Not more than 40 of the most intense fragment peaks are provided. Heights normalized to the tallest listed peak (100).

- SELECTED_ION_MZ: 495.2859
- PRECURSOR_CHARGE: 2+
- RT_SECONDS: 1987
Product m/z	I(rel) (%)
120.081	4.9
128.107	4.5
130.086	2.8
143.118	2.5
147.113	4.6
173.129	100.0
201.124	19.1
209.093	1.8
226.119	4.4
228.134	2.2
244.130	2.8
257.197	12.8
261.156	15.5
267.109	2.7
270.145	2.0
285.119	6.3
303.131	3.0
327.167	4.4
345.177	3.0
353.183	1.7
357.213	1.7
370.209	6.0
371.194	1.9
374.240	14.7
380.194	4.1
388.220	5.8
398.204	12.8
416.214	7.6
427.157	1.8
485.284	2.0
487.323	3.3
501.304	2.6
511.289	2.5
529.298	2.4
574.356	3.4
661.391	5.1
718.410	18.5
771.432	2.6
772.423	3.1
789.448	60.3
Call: SIAGSSIINK
Estimated confidence: 0.99
Modified residues: none | Mass error: +2.0 ppm | Matched intensity: 80% | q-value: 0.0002 | Taxon: Homo sapiens
What each peak is: [(173.13, "a2"), (789.45, "y8"), (201.12, "b2"), (718.41, "y7"), (261.16, "y2"), (374.24, "y3"), (398.20, "b5-H2O"), (416.21, "b5"), (388.22, "a5"), (661.39, "y6"), (147.11, "y1"), (574.36, "y5"), (487.32, "y4"), (772.42, "y8-NH3"), (345.18, "internal GSSI"), (303.13, "internal AGSS"), (244.13, "y2-NH3"), (130.09, "y1-NH3"), (771.43, "y8-H2O"), (228.13, "internal IN"), (357.21, "y3-NH3")]

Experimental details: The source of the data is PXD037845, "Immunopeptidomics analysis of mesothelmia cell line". In terms of species, the sample is from Homo sapiens. No enzymatic digestion preceded the measurement of these peptides. What were the spectra measured on? Orbitrap Fusion.